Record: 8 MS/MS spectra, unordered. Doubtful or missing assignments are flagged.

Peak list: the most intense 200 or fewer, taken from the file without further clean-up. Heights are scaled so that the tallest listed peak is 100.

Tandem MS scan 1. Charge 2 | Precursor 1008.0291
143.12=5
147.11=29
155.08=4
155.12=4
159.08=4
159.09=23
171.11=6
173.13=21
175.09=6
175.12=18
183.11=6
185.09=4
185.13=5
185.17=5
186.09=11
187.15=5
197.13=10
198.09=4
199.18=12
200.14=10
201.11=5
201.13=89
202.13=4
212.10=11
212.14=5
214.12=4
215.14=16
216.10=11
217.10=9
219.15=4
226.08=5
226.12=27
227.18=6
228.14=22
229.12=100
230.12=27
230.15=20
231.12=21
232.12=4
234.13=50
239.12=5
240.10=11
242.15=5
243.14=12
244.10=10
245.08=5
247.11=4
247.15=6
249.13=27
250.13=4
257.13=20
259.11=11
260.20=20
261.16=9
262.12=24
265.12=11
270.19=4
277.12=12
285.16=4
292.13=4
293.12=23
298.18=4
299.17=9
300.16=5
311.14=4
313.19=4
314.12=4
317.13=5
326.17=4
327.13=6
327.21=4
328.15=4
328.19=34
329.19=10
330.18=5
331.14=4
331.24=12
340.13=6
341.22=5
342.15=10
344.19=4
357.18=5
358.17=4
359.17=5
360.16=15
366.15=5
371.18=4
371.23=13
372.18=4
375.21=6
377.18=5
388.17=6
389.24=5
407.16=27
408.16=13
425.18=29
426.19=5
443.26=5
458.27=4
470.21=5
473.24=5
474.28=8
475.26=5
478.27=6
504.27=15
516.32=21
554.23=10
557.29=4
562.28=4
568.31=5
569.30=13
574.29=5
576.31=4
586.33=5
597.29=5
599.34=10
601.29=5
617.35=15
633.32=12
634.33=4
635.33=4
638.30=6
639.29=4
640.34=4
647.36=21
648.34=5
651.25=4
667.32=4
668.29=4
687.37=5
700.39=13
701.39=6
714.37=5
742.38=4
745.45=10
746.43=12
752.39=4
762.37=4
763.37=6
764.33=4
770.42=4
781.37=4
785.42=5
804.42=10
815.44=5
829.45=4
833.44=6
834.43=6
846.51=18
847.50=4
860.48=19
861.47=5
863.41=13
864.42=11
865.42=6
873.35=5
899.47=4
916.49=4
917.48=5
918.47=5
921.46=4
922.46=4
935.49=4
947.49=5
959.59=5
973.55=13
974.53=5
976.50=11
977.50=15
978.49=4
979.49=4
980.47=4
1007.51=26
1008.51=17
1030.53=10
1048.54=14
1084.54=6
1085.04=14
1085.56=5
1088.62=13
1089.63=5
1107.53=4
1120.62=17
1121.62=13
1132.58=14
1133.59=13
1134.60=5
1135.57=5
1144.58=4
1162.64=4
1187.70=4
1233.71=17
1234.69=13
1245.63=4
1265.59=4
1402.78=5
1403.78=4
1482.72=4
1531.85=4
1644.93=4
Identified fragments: 147.11 y1 | 234.13 a2 | 257.13 internal GQA | 260.20 y2 | 262.12 b2 | 313.19 internal QAI | 317.13 internal MGQ | 327.21 internal LNV | 331.24 y3 | 358.17 internal EN(+0.98)I | 375.21 internal FLN | 388.17 internal MGQA | 407.16 b3-H2O | 408.16 b3-NH3 | 425.18 b3 | 426.19 b3 13C | 474.28 internal FLNV | 516.32 y5 | 554.23 b4 | 617.35 y11²⁺ | 647.36 y6 | 651.25 b5-H2O | 746.43 y7 | 764.33 b6-H2O | 860.48 y8 | 861.47 y8 13C | 973.55 y9 | 1120.62 y10 | 1121.62 y10 13C | 1233.71 y11 | 1482.72 b12-NH3
Hits:
1. NFYEN(+0.98)ILFLNVMGQAIK (0.55)
2. NFYENILFLNVMGQAIK with an M+1 precursor (0.40)
The 1 Da shift has two readings: isotope or deamidation.

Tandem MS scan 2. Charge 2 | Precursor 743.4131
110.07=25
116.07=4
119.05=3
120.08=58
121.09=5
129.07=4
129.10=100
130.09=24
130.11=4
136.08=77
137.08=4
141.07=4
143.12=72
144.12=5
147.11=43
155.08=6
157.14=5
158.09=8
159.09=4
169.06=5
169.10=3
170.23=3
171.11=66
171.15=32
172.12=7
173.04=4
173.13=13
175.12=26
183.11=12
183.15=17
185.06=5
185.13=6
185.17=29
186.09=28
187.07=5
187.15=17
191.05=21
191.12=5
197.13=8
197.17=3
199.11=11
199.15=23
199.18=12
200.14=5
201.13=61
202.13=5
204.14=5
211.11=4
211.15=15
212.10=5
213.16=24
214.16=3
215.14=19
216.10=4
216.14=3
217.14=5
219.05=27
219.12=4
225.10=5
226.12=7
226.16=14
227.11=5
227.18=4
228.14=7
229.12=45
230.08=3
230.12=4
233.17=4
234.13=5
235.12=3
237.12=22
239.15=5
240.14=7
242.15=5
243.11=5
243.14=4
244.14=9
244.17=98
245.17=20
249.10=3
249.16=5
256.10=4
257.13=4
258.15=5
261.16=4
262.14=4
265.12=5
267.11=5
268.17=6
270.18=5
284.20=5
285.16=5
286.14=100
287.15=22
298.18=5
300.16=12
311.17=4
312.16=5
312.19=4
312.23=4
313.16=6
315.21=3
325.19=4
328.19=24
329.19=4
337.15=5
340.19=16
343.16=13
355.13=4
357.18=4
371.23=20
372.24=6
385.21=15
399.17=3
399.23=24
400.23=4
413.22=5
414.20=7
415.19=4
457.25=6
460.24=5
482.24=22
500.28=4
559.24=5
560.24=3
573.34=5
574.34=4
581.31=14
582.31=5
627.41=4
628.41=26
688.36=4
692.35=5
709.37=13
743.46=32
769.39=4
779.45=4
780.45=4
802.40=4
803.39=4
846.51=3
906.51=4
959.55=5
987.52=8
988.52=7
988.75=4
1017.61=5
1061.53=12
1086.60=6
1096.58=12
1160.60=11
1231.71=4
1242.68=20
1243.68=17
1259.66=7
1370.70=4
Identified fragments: 110.07 imm H | 120.08 imm F | 121.09 imm F 13C | 129.10 y1-H2O | 130.09 y1-NH3 | 130.11 y1-H2O 13C | 143.12 a1 | 144.12 a1 13C | 147.11 y1 | 171.11 b1 | 172.12 b1 13C | 226.16 y2-H2O | 244.17 y2 | 245.17 y2 13C | 258.15 a2 | 286.14 b2 | 287.15 b2 13C | 371.23 a3 | 372.24 a3 13C | 399.23 b3 | 400.23 b3 13C | 692.35 y6-NH3 | 709.37 y6 | 1242.68 b10 | 1243.68 b10 13C
Hits:
1. (+42.01)-KN(+0.98)IKHIFGFNPK (0.95)
Residues the ladder does not order: K4-I6, F7-N10

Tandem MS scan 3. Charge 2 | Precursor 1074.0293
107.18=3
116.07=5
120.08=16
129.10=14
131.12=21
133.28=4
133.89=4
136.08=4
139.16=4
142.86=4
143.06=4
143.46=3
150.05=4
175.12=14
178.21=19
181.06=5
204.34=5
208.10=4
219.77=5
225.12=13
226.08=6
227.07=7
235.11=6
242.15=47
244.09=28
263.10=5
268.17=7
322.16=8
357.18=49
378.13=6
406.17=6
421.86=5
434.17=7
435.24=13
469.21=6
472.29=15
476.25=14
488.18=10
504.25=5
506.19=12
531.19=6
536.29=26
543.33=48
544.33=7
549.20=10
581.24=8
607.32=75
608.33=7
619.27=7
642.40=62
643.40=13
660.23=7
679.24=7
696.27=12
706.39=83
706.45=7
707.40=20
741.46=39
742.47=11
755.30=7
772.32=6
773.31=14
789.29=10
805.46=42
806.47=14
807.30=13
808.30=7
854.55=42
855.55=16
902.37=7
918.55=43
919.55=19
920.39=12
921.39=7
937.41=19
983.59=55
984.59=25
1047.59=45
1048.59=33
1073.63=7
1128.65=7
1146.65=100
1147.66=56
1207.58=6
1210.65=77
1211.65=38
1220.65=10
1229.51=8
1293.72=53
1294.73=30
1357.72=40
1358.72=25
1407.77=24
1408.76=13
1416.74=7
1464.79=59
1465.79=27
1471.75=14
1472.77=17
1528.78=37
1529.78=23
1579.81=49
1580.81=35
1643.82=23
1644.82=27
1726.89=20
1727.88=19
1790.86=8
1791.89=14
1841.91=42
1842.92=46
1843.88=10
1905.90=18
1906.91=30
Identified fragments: 120.08 imm F | 136.08 imm Y | 175.12 y1 | 225.12 b2-NH3 | 235.11 internal DF-CO | 242.15 b2 | 244.09 internal QD | 263.10 internal DF | 322.16 y2 | 357.18 b3 | 378.13 internal DFD | 434.17 internal FDGN | 435.24 y3 | 472.29 y4-CH4SO | 476.25 a4 | 504.25 b4 | 506.19 internal QDFD | 536.29 y4 | 543.33 y5-CH4SO | 544.33 y5-CH4SO 13C | 607.32 y5 | 608.33 y5 13C | 619.27 b5 | 642.40 y6-CH4SO | 643.40 y6-CH4SO 13C | 706.39 y6 | 707.40 y6 13C | 741.46 y7-CH4SO | 742.47 y7-CH4SO 13C | 772.32 b7-H2O | 773.31 b7-NH3 | 805.46 y7 | 806.47 y7 13C | 854.55 y8-CH4SO | 855.55 y8-CH4SO 13C | 918.55 y8 | 919.55 y8 13C | 920.39 b8-NH3 | 921.39 b8-NH3 13C | 937.41 b8 | 983.59 y9-CH4SO | 984.59 y9-CH4SO 13C | 1047.59 y9 | 1048.59 y9 13C | 1146.65 y10-CH4SO | 1147.66 y10-CH4SO 13C | 1210.65 y10 | 1211.65 y10 13C | 1229.51 b10 | 1293.72 y11-CH4SO | 1294.73 y11-CH4SO 13C | 1357.72 y11 | 1358.72 y11 13C | 1407.77 y12-CH4SO | 1408.76 y12-CH4SO 13C | 1464.79 y13-CH4SO | 1465.79 y13-CH4SO 13C | 1471.75 y12 | 1472.77 y12 13C | 1528.78 y13 | 1529.78 y13 13C | 1579.81 y14-CH4SO | 1580.81 y14-CH4SO 13C | 1643.82 y14 | 1644.82 y14 13C | 1726.89 y15-CH4SO | 1727.88 y15-CH4SO 13C | 1841.91 y16-CH4SO | 1842.92 y16-CH4SO 13C | 1905.90 y16 | 1906.91 y16 13C
Hits:
1. IQDFDGNFYELVVATIM(+15.99)R (0.99)
Residues the ladder does not order: I1-Q2

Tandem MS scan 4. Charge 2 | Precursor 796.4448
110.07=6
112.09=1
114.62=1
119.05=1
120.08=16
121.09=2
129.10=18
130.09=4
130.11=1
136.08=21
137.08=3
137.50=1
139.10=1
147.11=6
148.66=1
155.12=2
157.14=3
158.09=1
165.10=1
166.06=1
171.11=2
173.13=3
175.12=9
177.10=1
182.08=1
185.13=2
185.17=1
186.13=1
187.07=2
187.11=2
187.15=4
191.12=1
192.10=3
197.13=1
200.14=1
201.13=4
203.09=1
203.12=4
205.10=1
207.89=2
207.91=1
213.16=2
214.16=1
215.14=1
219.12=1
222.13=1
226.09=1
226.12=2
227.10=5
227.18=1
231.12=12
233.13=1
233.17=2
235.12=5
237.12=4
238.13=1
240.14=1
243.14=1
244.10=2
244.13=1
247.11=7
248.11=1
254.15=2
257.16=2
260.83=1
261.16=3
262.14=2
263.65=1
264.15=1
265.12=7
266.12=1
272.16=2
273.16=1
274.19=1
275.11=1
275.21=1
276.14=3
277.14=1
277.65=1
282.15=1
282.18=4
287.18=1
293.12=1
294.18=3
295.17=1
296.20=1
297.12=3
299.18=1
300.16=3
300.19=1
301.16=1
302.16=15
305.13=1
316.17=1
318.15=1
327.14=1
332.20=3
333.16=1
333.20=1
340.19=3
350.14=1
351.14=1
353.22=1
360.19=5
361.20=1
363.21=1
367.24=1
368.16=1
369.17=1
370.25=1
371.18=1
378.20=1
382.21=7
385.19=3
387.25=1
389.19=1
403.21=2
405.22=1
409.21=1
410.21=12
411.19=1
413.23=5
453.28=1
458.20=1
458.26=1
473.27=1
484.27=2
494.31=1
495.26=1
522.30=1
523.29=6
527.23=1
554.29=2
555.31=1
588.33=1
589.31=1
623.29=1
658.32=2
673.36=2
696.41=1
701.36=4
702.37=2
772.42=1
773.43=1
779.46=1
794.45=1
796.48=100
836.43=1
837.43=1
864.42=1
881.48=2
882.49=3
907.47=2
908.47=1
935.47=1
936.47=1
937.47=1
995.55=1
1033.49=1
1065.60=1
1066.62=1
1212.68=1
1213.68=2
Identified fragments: no assignments
Hits: none found

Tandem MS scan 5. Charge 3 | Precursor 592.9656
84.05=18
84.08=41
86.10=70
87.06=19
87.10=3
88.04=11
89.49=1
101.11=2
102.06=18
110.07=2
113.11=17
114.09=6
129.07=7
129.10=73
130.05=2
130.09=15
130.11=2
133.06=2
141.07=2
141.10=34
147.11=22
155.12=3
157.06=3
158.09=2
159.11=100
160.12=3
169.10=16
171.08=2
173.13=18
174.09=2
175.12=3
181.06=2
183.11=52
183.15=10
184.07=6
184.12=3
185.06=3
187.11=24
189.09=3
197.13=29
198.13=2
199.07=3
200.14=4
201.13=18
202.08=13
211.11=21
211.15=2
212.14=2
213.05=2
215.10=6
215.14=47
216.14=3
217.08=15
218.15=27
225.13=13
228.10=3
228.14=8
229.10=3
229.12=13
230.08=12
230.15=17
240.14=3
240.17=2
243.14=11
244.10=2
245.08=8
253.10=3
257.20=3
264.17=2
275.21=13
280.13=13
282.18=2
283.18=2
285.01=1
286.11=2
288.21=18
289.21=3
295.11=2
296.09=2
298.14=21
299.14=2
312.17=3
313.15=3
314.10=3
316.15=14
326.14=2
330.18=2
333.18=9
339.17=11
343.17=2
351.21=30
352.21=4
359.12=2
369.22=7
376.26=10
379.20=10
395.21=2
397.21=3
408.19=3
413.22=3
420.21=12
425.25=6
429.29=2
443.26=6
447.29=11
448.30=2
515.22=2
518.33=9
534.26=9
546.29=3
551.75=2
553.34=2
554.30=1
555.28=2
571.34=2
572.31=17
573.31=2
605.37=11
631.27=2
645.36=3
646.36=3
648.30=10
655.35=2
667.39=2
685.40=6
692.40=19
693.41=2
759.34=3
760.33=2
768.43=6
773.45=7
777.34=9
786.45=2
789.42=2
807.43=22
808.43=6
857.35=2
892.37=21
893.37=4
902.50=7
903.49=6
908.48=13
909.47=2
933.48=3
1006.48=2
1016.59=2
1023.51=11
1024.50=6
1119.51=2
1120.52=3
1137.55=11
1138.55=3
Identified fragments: 84.05 a1 | 84.08 imm K-NH3 | 86.10 imm L/I | 87.06 imm N | 87.10 imm L/I 13C | 88.04 imm D | 101.11 imm K | 102.06 imm E | 129.10 y1-H2O | 130.09 y1-NH3 | 130.11 y1-H2O 13C | 147.11 y1 | 183.11 a2 | 184.12 a2 13C | 211.11 b2 | 257.20 y2-H2O | 275.21 y2 | 280.13 b3-H2O | 298.14 b3 | 299.14 b3 13C | 316.15 internal SVE | 343.17 internal LND | 369.22 a4 | 376.26 y3 | 379.20 b4-H2O | 395.21 y8-H2O²⁺ | 397.21 b4 | 429.29 y4-H2O | 447.29 y4 | 448.30 y4 13C | 518.33 y5 | 605.37 y6 | 692.40 y7 | 693.41 y7 13C | 789.42 y8-H2O | 807.43 y8 | 808.43 y8 13C | 908.48 y9 | 909.47 y9 13C | 1006.48 y10-NH3 | 1023.51 y10 | 1024.50 y10 13C | 1120.52 y11-NH3 | 1137.55 y11 | 1138.55 y11 13C
Hits:
1. (-18.01)-EVSVELNDTDSSAATKK with an M+1 precursor (0.98)
Residues the ladder does not order: E1-V2, E5-L6

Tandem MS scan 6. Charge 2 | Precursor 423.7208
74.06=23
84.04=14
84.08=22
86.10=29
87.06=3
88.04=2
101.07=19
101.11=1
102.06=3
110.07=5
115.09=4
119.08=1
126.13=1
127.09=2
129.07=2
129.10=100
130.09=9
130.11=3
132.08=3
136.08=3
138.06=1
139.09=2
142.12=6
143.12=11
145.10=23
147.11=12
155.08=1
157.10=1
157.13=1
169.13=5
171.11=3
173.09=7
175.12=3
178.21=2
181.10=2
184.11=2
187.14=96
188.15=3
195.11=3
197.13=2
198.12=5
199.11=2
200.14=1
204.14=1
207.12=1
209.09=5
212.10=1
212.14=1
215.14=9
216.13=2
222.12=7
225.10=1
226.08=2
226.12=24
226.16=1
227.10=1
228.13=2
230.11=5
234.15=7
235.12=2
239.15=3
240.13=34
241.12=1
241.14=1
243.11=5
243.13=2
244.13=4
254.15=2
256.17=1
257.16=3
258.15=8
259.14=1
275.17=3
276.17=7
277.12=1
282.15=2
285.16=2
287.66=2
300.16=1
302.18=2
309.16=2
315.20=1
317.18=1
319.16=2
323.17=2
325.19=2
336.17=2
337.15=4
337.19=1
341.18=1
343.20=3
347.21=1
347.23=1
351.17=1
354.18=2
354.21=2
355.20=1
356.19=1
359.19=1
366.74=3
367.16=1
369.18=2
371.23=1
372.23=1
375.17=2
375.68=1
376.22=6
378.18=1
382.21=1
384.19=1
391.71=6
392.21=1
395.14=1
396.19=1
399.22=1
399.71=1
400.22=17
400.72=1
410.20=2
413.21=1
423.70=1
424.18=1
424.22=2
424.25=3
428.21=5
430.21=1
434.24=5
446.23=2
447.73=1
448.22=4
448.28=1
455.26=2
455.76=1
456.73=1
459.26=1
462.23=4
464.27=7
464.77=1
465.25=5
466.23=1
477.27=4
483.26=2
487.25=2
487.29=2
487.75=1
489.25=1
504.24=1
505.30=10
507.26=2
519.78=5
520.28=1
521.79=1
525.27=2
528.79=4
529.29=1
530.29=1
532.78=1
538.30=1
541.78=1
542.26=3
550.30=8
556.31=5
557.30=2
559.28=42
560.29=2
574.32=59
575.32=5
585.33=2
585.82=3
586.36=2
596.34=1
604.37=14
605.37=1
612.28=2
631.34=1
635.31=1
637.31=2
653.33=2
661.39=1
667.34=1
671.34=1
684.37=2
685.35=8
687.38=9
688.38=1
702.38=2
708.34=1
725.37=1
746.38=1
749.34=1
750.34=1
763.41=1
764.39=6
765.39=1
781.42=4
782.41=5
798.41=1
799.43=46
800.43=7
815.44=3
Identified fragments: no assignments
Hits: unassigned

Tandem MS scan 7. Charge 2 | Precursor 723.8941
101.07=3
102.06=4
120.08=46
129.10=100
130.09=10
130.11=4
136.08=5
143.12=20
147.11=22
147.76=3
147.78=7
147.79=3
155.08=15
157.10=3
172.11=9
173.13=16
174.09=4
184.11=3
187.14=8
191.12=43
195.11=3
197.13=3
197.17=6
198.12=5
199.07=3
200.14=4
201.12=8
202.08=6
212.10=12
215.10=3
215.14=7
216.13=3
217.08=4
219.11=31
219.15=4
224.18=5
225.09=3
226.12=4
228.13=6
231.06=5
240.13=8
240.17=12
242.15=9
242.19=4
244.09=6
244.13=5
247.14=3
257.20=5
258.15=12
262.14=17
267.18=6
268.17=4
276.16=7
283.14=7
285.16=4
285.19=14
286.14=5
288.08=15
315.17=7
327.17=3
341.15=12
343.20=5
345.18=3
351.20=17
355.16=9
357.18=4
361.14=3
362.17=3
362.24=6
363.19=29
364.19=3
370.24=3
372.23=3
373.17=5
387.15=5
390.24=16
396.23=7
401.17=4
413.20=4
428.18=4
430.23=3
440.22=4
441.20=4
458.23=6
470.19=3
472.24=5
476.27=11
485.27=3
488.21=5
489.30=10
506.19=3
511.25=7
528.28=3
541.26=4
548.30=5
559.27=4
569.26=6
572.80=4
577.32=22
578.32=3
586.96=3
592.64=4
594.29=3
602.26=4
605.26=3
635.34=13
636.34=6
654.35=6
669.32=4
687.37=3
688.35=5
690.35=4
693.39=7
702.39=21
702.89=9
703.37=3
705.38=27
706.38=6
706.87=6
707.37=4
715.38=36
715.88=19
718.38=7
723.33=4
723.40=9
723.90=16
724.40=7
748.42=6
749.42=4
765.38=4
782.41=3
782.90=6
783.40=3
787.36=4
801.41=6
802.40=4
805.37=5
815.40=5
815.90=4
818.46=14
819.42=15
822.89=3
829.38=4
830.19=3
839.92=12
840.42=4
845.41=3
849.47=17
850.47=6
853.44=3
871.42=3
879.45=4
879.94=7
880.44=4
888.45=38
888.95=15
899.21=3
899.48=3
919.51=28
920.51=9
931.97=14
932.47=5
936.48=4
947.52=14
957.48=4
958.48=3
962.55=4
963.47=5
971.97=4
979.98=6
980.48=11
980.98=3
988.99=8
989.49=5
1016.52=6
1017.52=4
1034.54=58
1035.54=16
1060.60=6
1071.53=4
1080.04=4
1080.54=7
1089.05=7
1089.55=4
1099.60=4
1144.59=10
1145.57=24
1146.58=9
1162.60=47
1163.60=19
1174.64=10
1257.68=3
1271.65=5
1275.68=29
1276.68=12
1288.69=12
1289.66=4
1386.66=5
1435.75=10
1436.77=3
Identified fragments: no assignments
Hits: unidentified

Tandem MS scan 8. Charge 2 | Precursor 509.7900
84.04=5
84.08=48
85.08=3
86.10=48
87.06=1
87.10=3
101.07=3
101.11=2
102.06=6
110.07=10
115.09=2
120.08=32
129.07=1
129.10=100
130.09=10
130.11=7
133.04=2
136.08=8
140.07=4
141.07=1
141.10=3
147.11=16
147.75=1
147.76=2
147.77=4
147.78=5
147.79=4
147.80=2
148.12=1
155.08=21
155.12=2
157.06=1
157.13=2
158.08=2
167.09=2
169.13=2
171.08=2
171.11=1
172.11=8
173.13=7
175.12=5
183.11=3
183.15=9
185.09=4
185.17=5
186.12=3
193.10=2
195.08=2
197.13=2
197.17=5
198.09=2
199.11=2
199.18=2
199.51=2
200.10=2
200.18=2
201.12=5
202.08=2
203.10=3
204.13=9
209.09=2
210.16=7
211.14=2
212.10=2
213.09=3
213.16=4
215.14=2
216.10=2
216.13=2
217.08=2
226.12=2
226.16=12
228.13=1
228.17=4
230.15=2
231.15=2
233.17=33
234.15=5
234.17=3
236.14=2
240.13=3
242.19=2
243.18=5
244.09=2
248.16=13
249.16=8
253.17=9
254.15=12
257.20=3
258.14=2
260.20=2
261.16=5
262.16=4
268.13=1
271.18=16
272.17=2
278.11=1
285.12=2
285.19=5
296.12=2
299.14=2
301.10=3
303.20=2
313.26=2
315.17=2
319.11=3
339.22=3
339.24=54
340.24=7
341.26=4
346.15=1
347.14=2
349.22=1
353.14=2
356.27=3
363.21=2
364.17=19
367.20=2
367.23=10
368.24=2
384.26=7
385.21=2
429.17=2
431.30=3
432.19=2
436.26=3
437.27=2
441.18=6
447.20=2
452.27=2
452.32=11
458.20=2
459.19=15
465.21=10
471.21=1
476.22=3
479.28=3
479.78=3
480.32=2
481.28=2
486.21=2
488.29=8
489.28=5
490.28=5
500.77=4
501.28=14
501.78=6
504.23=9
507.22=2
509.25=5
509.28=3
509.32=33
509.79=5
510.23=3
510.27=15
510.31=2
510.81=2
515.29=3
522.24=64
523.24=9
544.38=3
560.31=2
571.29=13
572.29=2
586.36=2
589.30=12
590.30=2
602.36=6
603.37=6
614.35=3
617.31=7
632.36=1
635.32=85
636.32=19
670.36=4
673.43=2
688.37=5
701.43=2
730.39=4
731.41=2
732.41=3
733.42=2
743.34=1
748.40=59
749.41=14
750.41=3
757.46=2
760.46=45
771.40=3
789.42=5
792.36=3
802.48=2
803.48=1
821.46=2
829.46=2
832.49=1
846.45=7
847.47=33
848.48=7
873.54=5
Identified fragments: no assignments
Hits: unknown

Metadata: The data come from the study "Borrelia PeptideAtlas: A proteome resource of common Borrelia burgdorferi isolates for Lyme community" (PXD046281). Material from Borreliella burgdorferi was analysed. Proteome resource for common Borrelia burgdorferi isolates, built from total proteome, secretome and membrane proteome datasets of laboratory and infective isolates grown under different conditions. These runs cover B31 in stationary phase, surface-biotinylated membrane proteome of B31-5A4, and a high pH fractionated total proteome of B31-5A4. Cultured spirochetes; membrane proteins enriched by surface biotinylation, total proteome fractionated by high pH reversed-phase chromatography; tryptic digests analysed by LC-MS/MS (Q Exactive and other instruments).